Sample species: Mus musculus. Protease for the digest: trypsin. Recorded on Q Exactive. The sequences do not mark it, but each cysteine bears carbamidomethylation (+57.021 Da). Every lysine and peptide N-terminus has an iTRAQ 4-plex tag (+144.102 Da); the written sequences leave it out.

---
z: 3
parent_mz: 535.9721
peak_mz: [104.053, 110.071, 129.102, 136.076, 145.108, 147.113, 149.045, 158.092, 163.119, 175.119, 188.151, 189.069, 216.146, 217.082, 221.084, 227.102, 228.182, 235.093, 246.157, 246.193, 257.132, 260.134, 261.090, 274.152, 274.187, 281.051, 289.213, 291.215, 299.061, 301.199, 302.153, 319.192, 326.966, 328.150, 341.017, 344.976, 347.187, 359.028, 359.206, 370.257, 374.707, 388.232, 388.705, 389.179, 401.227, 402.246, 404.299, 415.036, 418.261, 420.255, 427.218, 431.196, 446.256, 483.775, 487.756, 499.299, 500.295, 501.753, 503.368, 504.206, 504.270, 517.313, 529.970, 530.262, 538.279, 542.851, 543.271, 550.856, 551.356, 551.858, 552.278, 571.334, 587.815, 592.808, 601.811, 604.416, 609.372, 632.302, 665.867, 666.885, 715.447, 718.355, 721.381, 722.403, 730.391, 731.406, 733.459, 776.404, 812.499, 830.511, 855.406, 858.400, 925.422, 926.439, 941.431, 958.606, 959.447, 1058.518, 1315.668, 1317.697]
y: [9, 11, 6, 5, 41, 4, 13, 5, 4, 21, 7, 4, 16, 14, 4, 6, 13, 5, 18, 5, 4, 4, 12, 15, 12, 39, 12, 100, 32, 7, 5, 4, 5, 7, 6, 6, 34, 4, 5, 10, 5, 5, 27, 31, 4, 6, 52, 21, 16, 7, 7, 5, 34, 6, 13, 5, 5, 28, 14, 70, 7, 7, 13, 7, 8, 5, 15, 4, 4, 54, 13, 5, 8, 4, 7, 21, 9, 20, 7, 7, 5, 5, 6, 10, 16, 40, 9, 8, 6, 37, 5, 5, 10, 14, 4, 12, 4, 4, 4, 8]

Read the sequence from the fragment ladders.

The precursor sits at m/z 535.9721 with charge 3+, so the neutral mass is 1604.894 Da.

The y series goes from the C-terminus, and its starting value is water plus a proton (19.018):
y1 291.215: +272.197 = K(+144.10)
y2 404.299: +113.084 = L/I
y3 503.368: +99.069 = V
y4 604.416: +101.048 = T
y5 733.459: +129.043 = E
y6 830.511: +97.052 = P
Remaining mass between the last y ion and MH+: 775.39 = a stretch that the mass alone does not identify

In the b series, reading runs from the N-terminus and begins at a proton (1.007):
b1 274.152: +273.145 = E with the terminal +144.10
b2 389.179: +115.027 = D
b3 504.206: +115.027 = D
b4 776.404: +272.198 = K(+144.10)

Result: EDDKPETVIK, 1604.899 Da (calculated). The ladders do not distinguish L from I.

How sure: high, 99%
Fragment annotation: {"145.108": "tag ion", "227.102": "int. PE", "246.157": "a1+", "274.152": "b1+", "274.187": "y1-NH3+", "291.215": "y1+", "328.150": "int. PET", "370.257": "int. KP", "388.232": "int. DK", "388.705": "b4++", "389.179": "b2+", "404.299": "y2+", "427.218": "int. PETV", "499.299": "int. KPE", "501.753": "b6++", "503.368": "y3+", "504.206": "b3+", "529.970": "precursor-H2O+++", "542.851": "y7-H2O++", "543.271": "b7-H2O++", "551.858": "y7++", "552.278": "b7++", "592.808": "b8-H2O++", "601.811": "b8++", "604.416": "y4+", "609.372": "y8++", "666.885": "y9++", "715.447": "y5-H2O+", "733.459": "y5+", "776.404": "b4+", "812.499": "y6-H2O+", "830.511": "y6+"}